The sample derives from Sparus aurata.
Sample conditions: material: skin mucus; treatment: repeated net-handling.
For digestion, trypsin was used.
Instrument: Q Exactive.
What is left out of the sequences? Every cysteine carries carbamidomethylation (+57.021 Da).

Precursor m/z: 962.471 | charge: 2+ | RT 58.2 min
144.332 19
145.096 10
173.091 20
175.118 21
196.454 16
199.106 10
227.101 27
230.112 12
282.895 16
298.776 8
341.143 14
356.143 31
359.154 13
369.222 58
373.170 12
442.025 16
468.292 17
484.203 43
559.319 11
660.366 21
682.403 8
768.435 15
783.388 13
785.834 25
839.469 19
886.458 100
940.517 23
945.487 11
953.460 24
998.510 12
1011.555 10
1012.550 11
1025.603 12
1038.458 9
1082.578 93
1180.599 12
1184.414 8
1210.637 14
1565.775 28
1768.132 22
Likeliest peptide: QTEPEEQPVPETPSSLR, 99%
Modifications: none; Share of listed intensity explained: 57%; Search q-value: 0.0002; Source protein: AT hook containing transcription factor 1 (ahctf1, A0A671UV45); Protein positions: 2136-2152; Organism: Sparus aurata; Observed mass: 1922.927 Da; Residues the ladder does not order: Q1-T2, P4-E6, P8-V9, P10-E11, P13-L16
Fragment matches: {"886.458": "y8", "1082.578": "y10", "484.203": "internal PEEQ", "356.143": "internal EPE", "1565.775": "y14", "227.101": "internal EP", "953.460": "precursor-H2O++", "660.366": "y6", "175.118": "y1", "1210.637": "y11", "341.143": "b3-H2O", "359.154": "b3", "783.388": "y14++", "373.170": "internal TPSS", "230.112": "b2", "559.319": "y5", "199.106": "internal TP"}